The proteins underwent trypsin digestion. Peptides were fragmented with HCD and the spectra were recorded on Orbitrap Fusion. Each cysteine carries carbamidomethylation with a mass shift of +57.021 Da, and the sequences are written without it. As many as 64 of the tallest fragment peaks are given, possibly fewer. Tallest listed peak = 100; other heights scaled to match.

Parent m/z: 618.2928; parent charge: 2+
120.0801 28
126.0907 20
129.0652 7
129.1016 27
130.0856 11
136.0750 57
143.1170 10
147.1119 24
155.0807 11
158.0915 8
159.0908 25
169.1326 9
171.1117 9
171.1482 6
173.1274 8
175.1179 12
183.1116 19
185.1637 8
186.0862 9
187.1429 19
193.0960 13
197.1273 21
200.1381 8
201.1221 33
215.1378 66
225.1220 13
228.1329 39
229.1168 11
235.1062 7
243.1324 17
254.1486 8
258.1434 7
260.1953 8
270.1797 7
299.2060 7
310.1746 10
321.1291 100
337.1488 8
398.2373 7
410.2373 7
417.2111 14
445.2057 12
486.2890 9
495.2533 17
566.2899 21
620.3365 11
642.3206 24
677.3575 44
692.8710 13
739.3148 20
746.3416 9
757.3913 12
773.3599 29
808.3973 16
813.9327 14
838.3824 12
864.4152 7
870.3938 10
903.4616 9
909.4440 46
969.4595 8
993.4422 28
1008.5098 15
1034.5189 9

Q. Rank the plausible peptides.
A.
#1 EIGFM[Oxidation]FGQYK: 0.99

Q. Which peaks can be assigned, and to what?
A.
mz,ion
120.0801,immonium F
129.1016,y1-H2O
130.0856,y1-NH3
136.0750,immonium Y
147.1119,y1
215.1378,a2
225.1220,b2-H2O
243.1324,b2
310.1746,y2
495.2533,y4
642.3206,y5
993.4422,y8